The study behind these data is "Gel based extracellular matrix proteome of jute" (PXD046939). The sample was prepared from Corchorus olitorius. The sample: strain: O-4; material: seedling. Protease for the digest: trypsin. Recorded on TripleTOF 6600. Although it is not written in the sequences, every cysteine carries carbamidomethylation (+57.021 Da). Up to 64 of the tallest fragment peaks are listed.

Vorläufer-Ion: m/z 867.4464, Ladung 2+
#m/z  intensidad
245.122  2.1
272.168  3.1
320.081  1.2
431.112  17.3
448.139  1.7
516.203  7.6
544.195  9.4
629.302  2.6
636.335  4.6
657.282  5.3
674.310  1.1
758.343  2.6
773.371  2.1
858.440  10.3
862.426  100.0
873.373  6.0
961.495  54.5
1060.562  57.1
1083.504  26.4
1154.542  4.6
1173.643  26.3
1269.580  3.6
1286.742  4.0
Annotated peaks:
ion	m/z
y6	636.335
y8	862.426
y9	961.495
y10	1060.562
y11	1173.643
b4	448.139
b6	674.310
b7	773.371
b4-NH3	431.112
b5-NH3	544.195
b6-NH3	657.282
internal-GDM(+15.99)	320.081
Putative IDs:
1. QGDM(+15.99)LLVVPEGAYAVR, probability 90%
PTMs: oxidation on M4
Precursor error: -2.1 ppm
Explained intensity: 79%
Bond coverage: 6 of 15
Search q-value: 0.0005
Taxon: Corchorus olitorius
Precursor neutral mass: 1732.878 Da
Order taken from the database: Q1-M4, P9-E10, G11-R16